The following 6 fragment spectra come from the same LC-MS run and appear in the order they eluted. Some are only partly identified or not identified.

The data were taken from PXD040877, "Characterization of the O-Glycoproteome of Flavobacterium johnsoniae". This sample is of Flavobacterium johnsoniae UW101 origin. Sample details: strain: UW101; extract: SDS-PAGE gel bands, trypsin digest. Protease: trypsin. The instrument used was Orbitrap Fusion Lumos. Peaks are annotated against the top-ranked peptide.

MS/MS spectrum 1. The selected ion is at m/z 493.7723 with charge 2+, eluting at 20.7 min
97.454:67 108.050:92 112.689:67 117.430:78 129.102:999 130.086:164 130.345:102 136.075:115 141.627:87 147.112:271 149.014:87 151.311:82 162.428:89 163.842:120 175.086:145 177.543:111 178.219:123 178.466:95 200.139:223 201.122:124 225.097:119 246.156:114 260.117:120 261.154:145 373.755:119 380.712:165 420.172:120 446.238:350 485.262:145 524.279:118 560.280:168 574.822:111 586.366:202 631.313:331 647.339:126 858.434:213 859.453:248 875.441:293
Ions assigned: 147.112 is y1, 446.238 is y3, 560.280 is y4, 200.139 is b2, 129.102 is y1-H2O, 130.086 is y1-NH3, 524.279 is b5-NH3, 485.262 is prec-NH3 2+
Leading candidate: KAVQNPW(+15.99)K
Est. probability: 0.70
Competing matches: KAVQNP(+15.99)WK [0.05]; another sequence or form [0.25]

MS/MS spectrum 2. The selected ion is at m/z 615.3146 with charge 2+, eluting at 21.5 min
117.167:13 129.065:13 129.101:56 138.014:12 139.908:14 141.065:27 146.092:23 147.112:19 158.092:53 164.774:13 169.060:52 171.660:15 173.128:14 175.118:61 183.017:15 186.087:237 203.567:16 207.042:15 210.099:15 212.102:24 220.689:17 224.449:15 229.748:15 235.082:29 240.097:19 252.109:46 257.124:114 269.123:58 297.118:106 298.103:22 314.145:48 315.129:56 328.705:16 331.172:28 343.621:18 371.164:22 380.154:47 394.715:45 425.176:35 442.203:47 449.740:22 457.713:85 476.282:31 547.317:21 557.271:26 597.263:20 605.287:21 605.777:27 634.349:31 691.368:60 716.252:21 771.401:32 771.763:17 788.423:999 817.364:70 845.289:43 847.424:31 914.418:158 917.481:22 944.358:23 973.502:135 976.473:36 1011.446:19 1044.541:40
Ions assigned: 175.118 is y1, 476.282 is y4, 547.317 is y5, 634.349 is y6, 691.368 is y7, 788.423 is y8, 394.715 is y8 2+, 973.502 is y10, 1044.541 is y11, 186.087 is b2, 257.124 is b3, 314.145 is b4, 442.203 is b5, 771.401 is y8-NH3, 449.740 is y9-H2O 2+, 169.060 is b2-NH3, 240.097 is b3-NH3, 297.118 is b4-NH3, 425.176 is b5-NH3, 158.092 is a2, 129.065 is internal AG, 371.164 is internal NAGQ
Leading candidate: ANAGQPGSASTIR
Est. probability: 0.99
Competing matches: none
Elemental formula: C49H84N18O19; Organism: Flavobacterium johnsoniae; Termini: one end was not made by the enzyme

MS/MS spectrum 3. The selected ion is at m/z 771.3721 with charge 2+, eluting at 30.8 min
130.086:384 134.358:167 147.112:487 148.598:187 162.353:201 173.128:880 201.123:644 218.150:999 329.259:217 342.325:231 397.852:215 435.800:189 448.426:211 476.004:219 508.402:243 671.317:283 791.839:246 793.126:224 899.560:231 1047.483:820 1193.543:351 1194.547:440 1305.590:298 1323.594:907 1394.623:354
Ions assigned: 147.112 is y1, 218.150 is y2, 1193.543 is y10, 201.123 is b2, 1047.483 is b9, 1194.547 is b10, 1323.594 is b11, 1394.623 is b12, 130.086 is y1-NH3, 1305.590 is b11-H2O, 173.128 is a2
Leading candidate: SLFNENRADFEAK as its M+1 isotope
Est. probability: 0.99
Competing matches: none
Elemental formula: C67H101N19O23; Organism: Flavobacterium johnsoniae

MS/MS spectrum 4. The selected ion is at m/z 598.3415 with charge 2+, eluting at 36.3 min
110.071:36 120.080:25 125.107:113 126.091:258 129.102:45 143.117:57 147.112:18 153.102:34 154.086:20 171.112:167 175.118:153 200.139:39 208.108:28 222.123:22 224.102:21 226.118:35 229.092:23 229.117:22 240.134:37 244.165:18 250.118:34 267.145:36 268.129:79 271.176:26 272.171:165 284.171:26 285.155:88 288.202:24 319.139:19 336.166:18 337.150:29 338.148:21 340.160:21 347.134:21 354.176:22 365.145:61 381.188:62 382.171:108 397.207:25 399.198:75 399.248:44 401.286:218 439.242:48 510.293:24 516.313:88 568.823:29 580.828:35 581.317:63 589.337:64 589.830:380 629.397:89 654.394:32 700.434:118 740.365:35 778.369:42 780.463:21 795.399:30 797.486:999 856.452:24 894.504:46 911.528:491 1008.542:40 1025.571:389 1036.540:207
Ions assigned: 175.118 is y1, 288.202 is y2, 401.286 is y3, 516.313 is y4, 629.397 is y5, 700.434 is y6, 797.486 is y7, 399.248 is y7 2+, 911.528 is y8, 1025.571 is y9, 171.112 is b1, 285.155 is b2, 399.198 is b3, 795.399 is b7, 271.176 is y2-NH3, 780.463 is y7-NH3, 894.504 is y8-NH3, 1008.542 is y9-NH3, 267.145 is b2-H2O, 268.129 is b2-NH3, 381.188 is b3-H2O, 382.171 is b3-NH3, 778.369 is b7-NH3, 143.117 is a1, 589.337 is prec-H2O 2+, 589.830 is prec-NH3 2+, 229.092 is internal NN, 229.117 is internal LD, 397.207 is internal PALD, 510.293 is internal PALDI
Leading candidate: (+42.01)-KNNPALDILR
Est. probability: 0.90
Competing matches: none
Elemental formula: C52H90N16O16; Organism: Flavobacterium johnsoniae

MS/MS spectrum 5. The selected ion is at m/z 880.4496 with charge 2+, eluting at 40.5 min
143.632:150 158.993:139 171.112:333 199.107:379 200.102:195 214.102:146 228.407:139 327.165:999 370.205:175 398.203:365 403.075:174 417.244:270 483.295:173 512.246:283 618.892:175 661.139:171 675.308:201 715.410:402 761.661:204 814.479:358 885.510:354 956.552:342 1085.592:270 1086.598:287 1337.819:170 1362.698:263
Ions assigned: 417.244 is y4, 715.410 is y7, 814.479 is y8, 885.510 is y9, 956.552 is y10, 1085.592 is y11, 1362.698 is y13, 199.107 is b2, 327.165 is b3, 398.203 is b4, 512.246 is b5, 675.308 is b6, 171.112 is a2, 370.205 is a4, 200.102 is internal AQ, 1086.598 is y11 13C
Leading candidate: (+26.02)-TAQANYEAAVAQVAQAK
Est. probability: 0.90
Competing matches: none
Organism: Flavobacterium johnsoniae

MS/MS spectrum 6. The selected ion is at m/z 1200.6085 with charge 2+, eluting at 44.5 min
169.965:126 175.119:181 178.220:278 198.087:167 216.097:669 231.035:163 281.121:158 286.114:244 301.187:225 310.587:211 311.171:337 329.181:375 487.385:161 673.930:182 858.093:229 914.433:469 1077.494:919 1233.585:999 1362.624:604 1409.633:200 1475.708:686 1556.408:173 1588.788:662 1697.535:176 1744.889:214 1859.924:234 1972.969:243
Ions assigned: 175.119 is y1, 914.433 is y9, 1077.494 is y10, 1233.585 is y12, 1362.624 is y13, 1475.708 is y14, 1588.788 is y15, 1744.889 is y17, 1972.969 is y20, 216.097 is b2, 329.181 is b3, 198.087 is b2-H2O, 311.171 is b3-H2O, 301.187 is a3, 286.114 is internal NGGG
Leading candidate: NTLVNGGGVILEGVYAD(-18.01)GTPNTTR
Est. probability: 0.15
Competing matches: NTLVNGGGVILEGVYADGT(-18.01)PNTTR [0.05]; NTLVNGGGVILEGVYADGTPNT(-18.01)TR [0.05]; NTLVNGGGVILEGVYADGTPNTT(-18.01)R [0.05]; another sequence or form [0.70]